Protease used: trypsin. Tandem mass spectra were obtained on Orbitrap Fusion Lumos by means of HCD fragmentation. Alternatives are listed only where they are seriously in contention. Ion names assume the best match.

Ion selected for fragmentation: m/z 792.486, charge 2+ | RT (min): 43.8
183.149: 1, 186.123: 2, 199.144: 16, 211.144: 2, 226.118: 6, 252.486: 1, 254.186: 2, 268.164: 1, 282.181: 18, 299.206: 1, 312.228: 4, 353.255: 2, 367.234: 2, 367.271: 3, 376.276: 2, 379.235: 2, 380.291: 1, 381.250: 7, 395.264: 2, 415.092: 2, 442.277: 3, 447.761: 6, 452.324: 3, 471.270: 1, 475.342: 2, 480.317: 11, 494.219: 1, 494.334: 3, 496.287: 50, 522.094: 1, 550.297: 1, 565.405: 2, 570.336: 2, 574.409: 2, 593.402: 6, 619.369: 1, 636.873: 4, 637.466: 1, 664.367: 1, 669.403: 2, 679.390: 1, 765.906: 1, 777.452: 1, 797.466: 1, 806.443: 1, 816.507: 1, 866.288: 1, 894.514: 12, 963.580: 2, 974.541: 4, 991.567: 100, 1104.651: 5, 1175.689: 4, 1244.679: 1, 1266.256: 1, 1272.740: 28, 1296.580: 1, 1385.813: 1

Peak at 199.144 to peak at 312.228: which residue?
The two peaks differ by 113.084; this matches leucine or isoleucine (L/I), residue mass 113.084.

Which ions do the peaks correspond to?
mz,ion
442.277,y(4)
570.336,y(5) +Q
669.403,y(6) +V
797.466,y(7) +Q
894.514,y(8) +P
447.761,y(8)^2
991.567,y(9) +P
496.287,y(9)^2
1104.651,y(10) +L
1175.689,y(11) +A
1272.740,y(12) +P
636.873,y(12)^2
1385.813,y(13) +L
199.144,b(2) +VV
312.228,b(3) +L
480.317,b(5) +PA
593.402,b(6) +L
974.541,y(9)-NH3
452.324,a(5)
565.405,a(6)
183.149,internal LP-CO
211.144,internal LP
226.118,internal PQ
268.164,internal PAV
282.181,internal LPA
379.235,internal PALP
381.250,internal VLPA
395.264,internal LPAL
550.297,internal PPQVQ

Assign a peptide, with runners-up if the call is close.
VVLPALPPQVQPAVR
Assignment confidence: 99%
Other contenders: n/a

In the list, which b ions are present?
b2, b3, b5 and b6.